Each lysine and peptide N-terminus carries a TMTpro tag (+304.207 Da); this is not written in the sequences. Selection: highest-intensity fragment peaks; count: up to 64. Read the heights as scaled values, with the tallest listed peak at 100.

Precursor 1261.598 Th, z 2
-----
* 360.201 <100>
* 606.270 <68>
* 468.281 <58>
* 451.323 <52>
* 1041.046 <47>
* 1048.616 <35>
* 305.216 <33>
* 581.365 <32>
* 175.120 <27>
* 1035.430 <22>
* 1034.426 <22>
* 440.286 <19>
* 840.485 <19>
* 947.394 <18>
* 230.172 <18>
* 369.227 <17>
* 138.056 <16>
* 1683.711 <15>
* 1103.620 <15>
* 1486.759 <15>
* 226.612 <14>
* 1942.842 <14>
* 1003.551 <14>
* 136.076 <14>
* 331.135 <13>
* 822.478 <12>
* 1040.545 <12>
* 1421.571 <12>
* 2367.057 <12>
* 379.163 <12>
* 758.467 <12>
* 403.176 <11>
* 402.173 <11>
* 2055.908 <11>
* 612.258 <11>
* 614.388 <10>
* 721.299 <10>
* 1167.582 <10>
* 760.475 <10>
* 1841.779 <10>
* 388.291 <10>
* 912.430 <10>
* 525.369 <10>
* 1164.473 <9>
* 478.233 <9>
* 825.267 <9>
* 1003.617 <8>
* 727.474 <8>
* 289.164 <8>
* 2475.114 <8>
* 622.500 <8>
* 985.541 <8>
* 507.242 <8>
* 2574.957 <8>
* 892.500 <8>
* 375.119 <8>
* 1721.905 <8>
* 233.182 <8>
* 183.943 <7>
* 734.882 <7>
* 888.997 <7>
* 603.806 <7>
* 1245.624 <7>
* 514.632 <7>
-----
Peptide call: YLTGTYVQEESPEDMDAGGR
Certainty: firm, 99%
Elemental formula: C101[13C]7H165N25[15N]2O40S
Theoretical neutral mass: 2521.1603 Da
Intensity explained: 45%
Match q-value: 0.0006
Source protein: Arf-GAP with GTPase, ANK repeat and PH domain-containing protein 1 (Agap1, E9Q3K3)
Precursor neutral mass: 2521.181 Da
Stretches of unproven order: T3-T5, V7-E10, P12-E13, M15-D16
Ion assignments: y4+ at 360.201; y6+ at 606.270; b1+ at 468.281; tag ion at 305.216; b2+ at 581.365; y1+ at 175.120; y10+ 13C at 1035.430; y10+ at 1034.426; a1+ at 440.286; b5+ at 840.485; y9+ at 947.394; b6+ at 1003.551; imm. Y at 136.076; b5-H2O+ at 822.478; y7+ at 721.299; y3+ at 289.164; b6-H2O+ at 985.541

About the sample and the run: Origin (species): Mus musculus. Sample details: run type: fraction series; material: cerebellum; fraction: 54. Proteolytic enzyme: trypsin. Mass spectrometer: Orbitrap Exploris 480. Fragmentation method: HCD.